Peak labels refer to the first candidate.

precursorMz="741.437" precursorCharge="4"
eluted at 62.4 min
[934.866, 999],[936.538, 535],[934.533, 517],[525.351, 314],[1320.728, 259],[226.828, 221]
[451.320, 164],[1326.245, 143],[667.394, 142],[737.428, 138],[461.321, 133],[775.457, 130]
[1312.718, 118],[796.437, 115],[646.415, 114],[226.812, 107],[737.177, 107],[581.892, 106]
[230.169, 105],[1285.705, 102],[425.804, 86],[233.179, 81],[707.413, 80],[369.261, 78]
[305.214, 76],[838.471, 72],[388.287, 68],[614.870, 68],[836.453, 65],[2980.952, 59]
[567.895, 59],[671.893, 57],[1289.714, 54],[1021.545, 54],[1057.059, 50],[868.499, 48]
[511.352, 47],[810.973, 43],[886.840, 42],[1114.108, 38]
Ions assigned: 451.320 = y1+ +K(+304.21); 667.394 = y3+ +SE; 796.437 = y4+ +E; 614.870 = y5++ +K(+304.21); 671.893 = y6++ +N; 707.413 = y7++ +A; 836.453 = y9++ +EE; 1021.545 = y12++ +QIE; 1057.059 = y13++ +A; 369.261 = b1++ +(+304.21)-K(+304.21); 425.804 = b2++ +I; 461.321 = b3++ +A; 525.351 = b4++ +Q; 581.892 = b5++ +I; 646.415 = b6++ +E; 775.457 = b8++ +EE; 810.973 = b9++ +A; 737.177 = p-NH3++++; 305.214 = intact tag; 737.428 = p-NH3++++ iso1
Proposed peptide: (+304.21)-K(+304.21)IAQIEEEANK(+304.21)ESEK(+304.21) - 99%
Chemical formula: C105[13C]28H224N24[15N]8O41 | Matched intensity: 37% | Backbone bonds with an ion: 12 of 14 | Source protein: Ribonuclease Y 1 (rny1, Q6MNQ3) | Protein's organism: Bdellovibrio bacteriovorus | Precursor neutral mass: 2961.719 Da | Stretches of unproven order: S13-E14

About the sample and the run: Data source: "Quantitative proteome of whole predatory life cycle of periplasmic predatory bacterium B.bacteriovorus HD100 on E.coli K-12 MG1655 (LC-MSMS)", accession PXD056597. Sample from Bdellovibrio bacteriovorus HD100. Sample conditions: strain: HD100 and K-12 MG1655; material: cell pellet; genotype: wild type; medium: Ca/HEPES buffer. The peptides result from digestion with trypsin. The spectra were recorded on Orbitrap Fusion Lumos.